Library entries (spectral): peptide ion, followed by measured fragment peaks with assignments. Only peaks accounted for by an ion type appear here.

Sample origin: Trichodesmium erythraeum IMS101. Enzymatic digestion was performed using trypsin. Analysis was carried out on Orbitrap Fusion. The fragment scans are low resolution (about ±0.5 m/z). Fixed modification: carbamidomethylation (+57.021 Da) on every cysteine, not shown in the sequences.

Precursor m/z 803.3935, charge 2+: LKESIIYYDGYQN
mz: 133.05, int: 270 (y1)
mz: 136.10, int: 999 (Imm-Y)
mz: 243.06, int: 599 (y2-18)
mz: 244.09, int: 907 (y2-17)
mz: 261.18, int: 384 (y2)
mz: 353.11, int: 182 (b3-18)
mz: 371.17, int: 393 (b3)
mz: 407.12, int: 288 (y3-17)
mz: 440.22, int: 212 (b4-18)
mz: 458.20, int: 345 (b4)
mz: 543.26, int: 255 (a5)
mz: 571.33, int: 381 (b5)
mz: 684.38, int: 249 (b6)
mz: 847.42, int: 233 (b7)
How sure: 99%

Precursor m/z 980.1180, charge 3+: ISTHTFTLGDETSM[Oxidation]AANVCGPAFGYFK
mz: 147.05, int: 177 (y1)
mz: 294.13, int: 208 (y2)
mz: 439.18, int: 224 (b4)
mz: 457.23, int: 232 (y3)
mz: 512.20, int: 204 (a5)
mz: 514.22, int: 611 (y4)
mz: 515.24, int: 185 (y4 iso1)
mz: 540.23, int: 340 (b5)
mz: 661.31, int: 671 (y5)
mz: 662.33, int: 228 (y5 iso1)
mz: 669.28, int: 217 (b6-18)
mz: 687.33, int: 246 (b6)
mz: 770.37, int: 424 (b7-18)
mz: 771.34, int: 215 (b7-18 iso1)
mz: 788.35, int: 355 (b7)
mz: 829.35, int: 514 (y7)
mz: 830.23, int: 251 (y7 iso1)
mz: 883.44, int: 277 (b8-18)
mz: 886.40, int: 639 (y8)
mz: 887.39, int: 391 (y8 iso1)
mz: 901.33, int: 270 (b8)
mz: 1046.40, int: 999 (y9)
mz: 1047.41, int: 537 (y9 iso1)
mz: 1073.47, int: 272 (b10)
mz: 1145.45, int: 374 (y10)
mz: 1146.47, int: 242 (y10 iso1)
mz: 1202.48, int: 307 (b11)
mz: 1203.38, int: 176 (b11 iso1)
mz: 1259.52, int: 359 (y11)
mz: 1260.48, int: 347 (y11 iso1)
mz: 1330.56, int: 232 (y12)
How sure: 99%